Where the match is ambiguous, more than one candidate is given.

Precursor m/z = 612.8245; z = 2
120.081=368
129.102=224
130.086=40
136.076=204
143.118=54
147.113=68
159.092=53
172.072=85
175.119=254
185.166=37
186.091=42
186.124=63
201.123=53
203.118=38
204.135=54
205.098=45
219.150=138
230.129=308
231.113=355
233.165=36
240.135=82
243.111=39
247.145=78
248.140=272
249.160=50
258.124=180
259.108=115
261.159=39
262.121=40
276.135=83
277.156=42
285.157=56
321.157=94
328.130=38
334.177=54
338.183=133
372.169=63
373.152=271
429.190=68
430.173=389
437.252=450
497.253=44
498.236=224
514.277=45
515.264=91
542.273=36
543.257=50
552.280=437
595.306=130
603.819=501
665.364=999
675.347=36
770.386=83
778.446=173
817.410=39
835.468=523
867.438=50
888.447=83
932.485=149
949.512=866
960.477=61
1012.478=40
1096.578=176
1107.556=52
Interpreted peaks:
- imm(F), 120.081
- imm(Y), 136.076
- internal NG, 172.072
- y1, 175.119
- a2, 248.140
- b2-H2O, 258.124
- b2-NH3, 259.108
- internal FN, 262.121
- b2, 276.135
- internal NGL, 285.157
- y2-NH3, 321.157
- y2, 338.183
- b3-H2O, 372.169
- b3-NH3, 373.152
- b4-H2O, 429.190
- b4-NH3, 430.173
- y3, 437.252
- b5-H2O, 542.273
- b5-NH3, 543.257
- y4, 552.280
- precursor-H2O²⁺, 603.819
- y5, 665.364
- b7-H2O, 770.386
- y6, 778.446
- y7, 835.468
- y8-NH3, 932.485
- y8, 949.512
- y9, 1096.578
Proposed peptide: QFNGLIDVYR
Assignment confidence: 99%
Other contenders: -
Modified residues: none
Elemental formula: C56H85N15O16
Calculated mass: 1223.6299 Da
Mass error: +3.7 ppm
Bonds covered: 9 of 9
Neutral mass: 1223.634 Da
Stretches of unproven order: none

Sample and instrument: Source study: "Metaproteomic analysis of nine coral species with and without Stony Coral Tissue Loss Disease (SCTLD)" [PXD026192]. Proteolysis was carried out with trypsin. Instrument for these spectra: Orbitrap Fusion Lumos.